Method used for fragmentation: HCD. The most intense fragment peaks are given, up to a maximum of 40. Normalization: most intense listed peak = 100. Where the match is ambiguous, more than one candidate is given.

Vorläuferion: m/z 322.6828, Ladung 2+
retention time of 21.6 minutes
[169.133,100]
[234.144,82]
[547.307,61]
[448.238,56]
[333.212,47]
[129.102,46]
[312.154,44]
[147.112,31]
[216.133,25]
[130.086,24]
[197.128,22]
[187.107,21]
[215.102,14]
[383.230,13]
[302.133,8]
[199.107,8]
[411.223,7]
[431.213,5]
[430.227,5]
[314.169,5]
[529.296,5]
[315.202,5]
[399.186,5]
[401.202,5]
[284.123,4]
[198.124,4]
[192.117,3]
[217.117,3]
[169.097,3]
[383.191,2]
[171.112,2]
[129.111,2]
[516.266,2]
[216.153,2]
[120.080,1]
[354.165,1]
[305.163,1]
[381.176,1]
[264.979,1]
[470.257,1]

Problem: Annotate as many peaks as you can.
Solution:
y1	147.112
y2	234.144
y3	333.212
y4	448.238
y5	547.307
b2	197.128
b3	312.154
b4	411.223
y1-H2O	129.102
y1-NH3	130.086
y2-H2O	216.133
y2-NH3	217.117
y3-H2O	315.202
y4-H2O	430.227
y4-NH3	431.213
y5-H2O	529.296
a2	169.133
a4	383.230
precursor-NH3²⁺	314.169
VS-H2O internal	169.097
VS internal	187.107
VD internal	215.102
DVS-H2O internal	284.123
DVS internal	302.133
VDVS internal	401.202

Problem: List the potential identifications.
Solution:
* PVDVSK - firm, 99%

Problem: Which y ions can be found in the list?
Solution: y1, y2, y3, y4 and y5.

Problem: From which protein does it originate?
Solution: von Willebrand factor A domain-containing protein 5B1 (VWA5B1, Q5TIE3), residues 903 to 908 (not unique: other genes encoding it, 2).

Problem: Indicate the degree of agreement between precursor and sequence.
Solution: Theoretical m/z = 322.6843, thus error = -4.7 ppm.